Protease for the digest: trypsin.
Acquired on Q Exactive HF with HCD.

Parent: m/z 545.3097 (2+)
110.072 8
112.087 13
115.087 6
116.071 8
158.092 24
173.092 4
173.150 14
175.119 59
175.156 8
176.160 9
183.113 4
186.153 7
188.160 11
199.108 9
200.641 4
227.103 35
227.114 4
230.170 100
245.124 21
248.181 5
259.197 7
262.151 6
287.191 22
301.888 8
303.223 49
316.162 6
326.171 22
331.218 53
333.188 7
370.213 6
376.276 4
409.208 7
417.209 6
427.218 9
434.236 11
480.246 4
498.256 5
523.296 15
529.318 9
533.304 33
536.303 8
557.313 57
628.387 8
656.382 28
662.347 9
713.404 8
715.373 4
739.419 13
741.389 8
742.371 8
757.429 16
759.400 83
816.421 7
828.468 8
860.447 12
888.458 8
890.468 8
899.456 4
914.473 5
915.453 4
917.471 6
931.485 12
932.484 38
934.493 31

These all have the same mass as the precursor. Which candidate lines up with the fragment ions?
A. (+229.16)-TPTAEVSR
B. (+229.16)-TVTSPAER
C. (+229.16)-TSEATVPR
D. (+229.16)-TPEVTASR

D, (+229.16)-TPEVTASR.

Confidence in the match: 99%
Peaks accounted for: 112.087: R-NH3 immonium; 158.092: y1-NH3; 173.092: int(TA); 175.119: y1; 199.108: int(PE-CO); 227.103: int(PE); 230.170: intact tag; 245.124: y2-NH3; 262.151: y2; 303.223: a1; 316.162: y3-NH3; 326.171: int(PEV); 331.218: b1; 333.188: y3; 417.209: y4-NH3; 427.218: int(PEVT); 434.236: y4; 498.256: int(PEVTA); 529.318: a3; 533.304: y5; 536.303: p-H2O 2+; 557.313: b3; 628.387: a4; 656.382: b4; 662.347: y6; 739.419: b5-H2O; 741.389: y7-H2O; 742.371: y7-NH3; 757.429: b5; 759.400: y7; 828.468: b6